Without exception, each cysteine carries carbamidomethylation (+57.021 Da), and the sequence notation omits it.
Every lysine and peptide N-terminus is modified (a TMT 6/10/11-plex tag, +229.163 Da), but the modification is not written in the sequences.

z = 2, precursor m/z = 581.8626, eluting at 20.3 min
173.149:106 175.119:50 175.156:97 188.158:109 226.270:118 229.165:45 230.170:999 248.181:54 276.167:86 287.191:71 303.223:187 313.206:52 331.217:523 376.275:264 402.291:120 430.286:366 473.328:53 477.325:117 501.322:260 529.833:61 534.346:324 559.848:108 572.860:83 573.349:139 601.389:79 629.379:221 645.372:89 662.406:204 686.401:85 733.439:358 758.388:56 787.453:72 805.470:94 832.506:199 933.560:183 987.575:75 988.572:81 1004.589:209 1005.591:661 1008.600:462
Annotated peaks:
376.275: y1+ +K
477.325: y2+ +T
534.346: y3+ +G
662.406: y4+ +Q
733.439: y5+ +A
832.506: y6+ +V
331.217: b1+ +T
430.286: b2+ +V
501.322: b3+ +A
629.379: b4+ +Q
686.401: b5+ +G
787.453: b6+ +T
645.372: y4-NH3+
303.223: a1+
402.291: a2+
473.328: a3+
601.389: a4+
572.860: precursor-H2O++
573.349: precursor-NH3++
230.170: whole tag
First choice: TVAQGTK
Confidence: 0.99
Also possible: none
Modified residues: only the fixed ones; Formula: C45[13C]8H93N11[15N]2O15; Calculated mass: 1161.7123 Da; Bonds covered: 6 of 6; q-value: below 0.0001

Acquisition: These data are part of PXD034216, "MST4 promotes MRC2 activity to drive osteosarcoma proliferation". Sample: Homo sapiens. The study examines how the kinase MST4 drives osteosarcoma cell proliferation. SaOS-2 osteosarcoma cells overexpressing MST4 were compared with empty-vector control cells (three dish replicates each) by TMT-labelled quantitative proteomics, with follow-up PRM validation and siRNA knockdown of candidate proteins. The sample: strain: SaOS-2; material: osteosarcoma cells; tmt mix: MST4 overexpression and empty vector control, three replicates each. Protease used: trypsin. The fragmentation method was HCD, and the measurements were made on Orbitrap Fusion.